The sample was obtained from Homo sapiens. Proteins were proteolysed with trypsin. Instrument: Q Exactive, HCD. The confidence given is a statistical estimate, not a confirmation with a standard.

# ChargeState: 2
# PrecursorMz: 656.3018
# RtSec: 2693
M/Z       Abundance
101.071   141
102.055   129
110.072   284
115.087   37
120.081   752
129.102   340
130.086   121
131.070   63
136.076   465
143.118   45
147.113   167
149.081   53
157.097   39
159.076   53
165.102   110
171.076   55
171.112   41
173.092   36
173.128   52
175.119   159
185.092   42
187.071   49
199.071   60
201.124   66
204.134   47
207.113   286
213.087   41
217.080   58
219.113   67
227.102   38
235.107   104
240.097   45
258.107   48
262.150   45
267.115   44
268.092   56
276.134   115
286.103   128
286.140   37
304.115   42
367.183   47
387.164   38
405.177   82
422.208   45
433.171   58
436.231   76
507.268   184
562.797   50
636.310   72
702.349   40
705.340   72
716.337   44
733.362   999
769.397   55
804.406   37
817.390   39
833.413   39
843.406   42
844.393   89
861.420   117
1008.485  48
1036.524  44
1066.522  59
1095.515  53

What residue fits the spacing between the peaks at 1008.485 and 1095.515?
The peaks are 87.030 apart, matching serine (S) with residue mass 87.032.

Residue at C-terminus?
Residue: arginine (R).

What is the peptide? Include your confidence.
ESSFQPEAGFGR [99%]

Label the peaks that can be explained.
733.362 y7
120.081 Imm-F
207.113 int(SF-CO)
507.268 y5
175.119 y1
101.071 Imm-Q
102.055 a1
286.103 b3-H2O
861.420 y8
276.134 int(FQ)
235.107 int(SF)
844.393 y8-NH3
405.177 int(EAGF)
436.231 y4
636.310 y6
199.071 b2-H2O
433.171 b4-H2O
217.080 b2
1095.515 y10
258.107 int(EAG)
1008.485 y9
367.183 y7++
422.208 y8-H2O++
240.097 int(EAG-H2O)
716.337 y7-NH3
843.406 y8-H2O
304.115 b3
227.102 int(PE)

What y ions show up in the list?
y1, y4, y5, y6, y7, y8, y9 and y10.